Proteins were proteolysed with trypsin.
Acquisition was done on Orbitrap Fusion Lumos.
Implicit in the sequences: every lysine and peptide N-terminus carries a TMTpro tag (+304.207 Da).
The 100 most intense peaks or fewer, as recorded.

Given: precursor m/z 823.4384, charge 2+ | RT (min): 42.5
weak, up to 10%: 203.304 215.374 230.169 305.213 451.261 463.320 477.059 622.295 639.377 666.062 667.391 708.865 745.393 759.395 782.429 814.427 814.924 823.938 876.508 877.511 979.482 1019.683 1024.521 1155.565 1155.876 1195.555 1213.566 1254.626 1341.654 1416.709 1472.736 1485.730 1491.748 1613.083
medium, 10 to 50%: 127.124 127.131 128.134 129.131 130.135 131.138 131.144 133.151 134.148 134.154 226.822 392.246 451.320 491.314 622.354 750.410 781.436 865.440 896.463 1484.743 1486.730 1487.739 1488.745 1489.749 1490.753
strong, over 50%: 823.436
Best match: SVMQN(+0.98)NSEK
Conf.: 99%
PTMs: deamidation on N5; Calculated monoisotopic mass: 1644.8638 Da; Precursor error: -1.0 ppm; From protein: NADH-quinone oxidoreductase subunit I (nuoI, Q6MIR9); Location: 2-10
Assigned peaks:
* 823.436 = precursor 2+
* 129.131 = reporter ion
* 130.135 = reporter ion
* 131.138 = reporter ion
* 131.144 = reporter ion
* 128.134 = reporter ion
* 865.440 = b5
* 781.436 = y4
* 127.131 = reporter ion
* 134.148 = reporter ion
* 896.463 = y5
* 127.124 = reporter ion
* 134.154 = reporter ion
* 133.151 = reporter ion
* 451.320 = y1
* 750.410 = b4
* 392.246 = b1
* 491.314 = b2
* 622.354 = b3
* 667.391 = y3
* 823.938 = precursor 2+ isotope
* 979.482 = b6
* 305.213 = cleaved tag
* 1155.565 = y7
* 1024.521 = y6
* 1254.626 = y8
* 1195.555 = b8
* 463.320 = a2
* 814.924 = precursor-NH3 2+
* 814.427 = precursor-H2O 2+